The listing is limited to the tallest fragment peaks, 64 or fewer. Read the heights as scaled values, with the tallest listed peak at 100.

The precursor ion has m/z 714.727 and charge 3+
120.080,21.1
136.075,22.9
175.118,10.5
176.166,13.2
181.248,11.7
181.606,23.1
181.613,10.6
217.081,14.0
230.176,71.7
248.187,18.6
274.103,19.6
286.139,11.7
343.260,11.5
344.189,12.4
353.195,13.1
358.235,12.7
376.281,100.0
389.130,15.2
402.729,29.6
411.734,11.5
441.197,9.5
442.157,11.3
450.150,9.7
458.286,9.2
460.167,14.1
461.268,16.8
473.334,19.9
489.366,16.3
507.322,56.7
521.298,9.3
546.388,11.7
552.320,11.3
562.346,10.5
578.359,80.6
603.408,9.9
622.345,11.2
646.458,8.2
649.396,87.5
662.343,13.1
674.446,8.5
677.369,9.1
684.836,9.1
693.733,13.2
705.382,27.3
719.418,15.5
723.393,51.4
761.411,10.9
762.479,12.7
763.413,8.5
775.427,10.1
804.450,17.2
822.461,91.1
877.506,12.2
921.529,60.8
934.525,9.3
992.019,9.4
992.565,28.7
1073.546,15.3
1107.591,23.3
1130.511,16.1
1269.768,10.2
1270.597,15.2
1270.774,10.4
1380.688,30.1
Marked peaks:
mz,ion
136.08,Imm-Y
217.08,internal DT
274.10,internal DTG
286.14,internal VAD
358.24,b1
376.28,y1
507.32,y2
521.30,b2
578.36,y3
622.35,b3
649.40,y4
705.38,b4-H2O
723.39,b4
762.48,y5
804.45,b5-H2O
822.46,b5
877.51,y6
921.53,b6
934.53,y7
992.57,b7
1107.59,b8
1380.69,b11
First choice: (tmt)-QYTTVVADTGDIAAMK(tmt)
Conf.: secure
Also possible: nothing close
Mods: a TMT 6/10/11-plex tag on the N-terminus and a TMT 6/10/11-plex tag on K16
Share of listed intensity explained: 57%
Cleavages seen: 15 of 15
Taxon: Escherichia coli
Precursor neutral mass: 2141.159 Da
Residues whose order the peaks leave open: none

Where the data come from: This one is from Escherichia coli. Experimental condition: strain: DH5-alpha; material: cell lysate digest; medium: LB broth. Digestion enzyme: trypsin. Instrument: Orbitrap Fusion, HCD.